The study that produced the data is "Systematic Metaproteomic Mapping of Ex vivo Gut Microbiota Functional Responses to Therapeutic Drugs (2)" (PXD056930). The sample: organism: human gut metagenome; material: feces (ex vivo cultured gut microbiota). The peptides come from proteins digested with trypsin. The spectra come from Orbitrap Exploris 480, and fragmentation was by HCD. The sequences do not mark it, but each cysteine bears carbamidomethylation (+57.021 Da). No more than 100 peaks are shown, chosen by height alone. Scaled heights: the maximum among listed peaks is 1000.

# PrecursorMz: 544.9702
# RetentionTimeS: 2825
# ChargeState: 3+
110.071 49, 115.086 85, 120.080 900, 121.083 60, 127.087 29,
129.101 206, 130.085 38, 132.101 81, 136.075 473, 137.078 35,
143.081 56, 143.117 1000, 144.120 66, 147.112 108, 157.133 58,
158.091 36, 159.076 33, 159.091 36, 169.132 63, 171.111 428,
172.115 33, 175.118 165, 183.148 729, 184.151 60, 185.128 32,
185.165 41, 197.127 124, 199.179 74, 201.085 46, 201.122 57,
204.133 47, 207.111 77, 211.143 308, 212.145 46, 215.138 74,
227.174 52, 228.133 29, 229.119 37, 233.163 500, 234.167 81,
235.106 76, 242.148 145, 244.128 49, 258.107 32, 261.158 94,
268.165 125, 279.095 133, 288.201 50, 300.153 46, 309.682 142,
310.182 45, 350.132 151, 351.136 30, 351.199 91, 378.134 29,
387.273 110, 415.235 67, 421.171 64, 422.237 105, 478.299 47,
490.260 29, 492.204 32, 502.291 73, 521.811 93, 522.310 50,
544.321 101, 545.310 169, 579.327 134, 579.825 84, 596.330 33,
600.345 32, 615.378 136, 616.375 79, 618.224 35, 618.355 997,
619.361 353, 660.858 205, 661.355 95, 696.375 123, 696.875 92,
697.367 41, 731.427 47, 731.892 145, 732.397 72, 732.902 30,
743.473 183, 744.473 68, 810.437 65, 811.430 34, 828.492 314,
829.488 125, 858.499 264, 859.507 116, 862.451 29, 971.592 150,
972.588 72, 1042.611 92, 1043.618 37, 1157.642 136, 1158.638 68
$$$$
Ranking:
1. GLAAYDALDKLDVLR: 99%
Elemental formula: C73H121N19O23; Theoretical neutral mass: 1631.8883 Da; Precursor error: +0.3 ppm; Intensity explained: 41%
Ions assigned: y1 (175.118), y2 (288.201), y3 (387.273), y4 (502.291), y5 (615.378), y6 (743.473), y7 (858.499), y8 (971.592), y9 (1042.611), y9(2+) (521.811), y10 (1157.642), y10(2+) (579.327), y11(2+) (660.858), y12(2+) (696.375), y13(2+) (731.892), b2 (171.111), b3 (242.148), y1-NH3 (158.091), a2 (143.117), internal DAL (300.153), internal AYD (350.132), internal AAYD (421.171), immonium Y (136.075), immonium Y M+1 (137.078), a2 M+1 (144.120), b2 M+1 (172.115), internal AYD M+1 (351.136), y9(2+) M+1 (522.310), y10(2+) M+1 (579.825), y5 M+1 (616.375), y11(2+) M+1 (661.355), y12(2+) M+1 (696.875), y13(2+) M+1 (732.397), y13(2+) M+2 (732.902), y6 M+1 (744.473), y7 M+1 (859.507), y8 M+1 (972.588), y9 M+1 (1043.618), y10 M+1 (1158.638)